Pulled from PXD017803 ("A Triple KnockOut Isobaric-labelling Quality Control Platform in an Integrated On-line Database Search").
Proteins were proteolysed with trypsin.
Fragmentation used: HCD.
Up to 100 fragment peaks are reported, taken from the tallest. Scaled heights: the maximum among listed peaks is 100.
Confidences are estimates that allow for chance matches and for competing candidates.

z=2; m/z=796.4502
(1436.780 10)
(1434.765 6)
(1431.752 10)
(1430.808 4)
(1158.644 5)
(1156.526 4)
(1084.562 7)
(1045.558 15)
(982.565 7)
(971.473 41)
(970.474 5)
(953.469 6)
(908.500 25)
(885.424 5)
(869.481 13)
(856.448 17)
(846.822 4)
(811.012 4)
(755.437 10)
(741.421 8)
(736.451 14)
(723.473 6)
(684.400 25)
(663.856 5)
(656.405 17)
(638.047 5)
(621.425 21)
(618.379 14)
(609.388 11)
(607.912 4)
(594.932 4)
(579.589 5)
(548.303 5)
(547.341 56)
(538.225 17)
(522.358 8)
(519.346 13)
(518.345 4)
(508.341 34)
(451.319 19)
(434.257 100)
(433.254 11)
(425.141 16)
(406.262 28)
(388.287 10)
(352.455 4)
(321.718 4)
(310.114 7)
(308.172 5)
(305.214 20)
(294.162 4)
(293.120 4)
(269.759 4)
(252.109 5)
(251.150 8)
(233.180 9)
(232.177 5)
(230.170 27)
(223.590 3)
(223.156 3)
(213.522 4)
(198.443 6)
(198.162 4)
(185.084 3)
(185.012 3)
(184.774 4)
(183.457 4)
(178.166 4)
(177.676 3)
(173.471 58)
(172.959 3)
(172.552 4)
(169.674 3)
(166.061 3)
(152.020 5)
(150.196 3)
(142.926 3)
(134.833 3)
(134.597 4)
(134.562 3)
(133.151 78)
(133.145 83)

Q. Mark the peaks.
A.
- y1 +K(+304.21), 451.32
- y2 +G, 508.34
- y3 +I, 621.43
- y4 +D, 736.45
- y6 +GD, 908.50
- y7 +H, 1045.56
- y8 +L, 1158.64
- b1 +(+304.21)-E, 434.26
- b2 +L, 547.34
- b3 +H, 684.40
- b4 +G, 741.42
- b5 +D, 856.45
- b6 +D, 971.47
- b7 +I, 1084.56
- b6-H2O, 953.47
- a1, 406.26
- a2, 519.35
- a3, 656.41
- internal-LH-CO, 223.16
- internal-LH, 251.15
- internal-LHG, 308.17
- internal-HGD, 310.11
- internal-HGDD, 425.14
- intact tag, 305.21

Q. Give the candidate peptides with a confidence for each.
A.
#1 (+304.21)-ELHGDDIGK(+304.21) - very high, 99%

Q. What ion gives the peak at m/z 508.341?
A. Ion: y2. m/z: 508.341. Corresponds to the last 2 residues (GK), charge 1+.

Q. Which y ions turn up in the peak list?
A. y1, y2, y3, y4, y6, y7 and y8.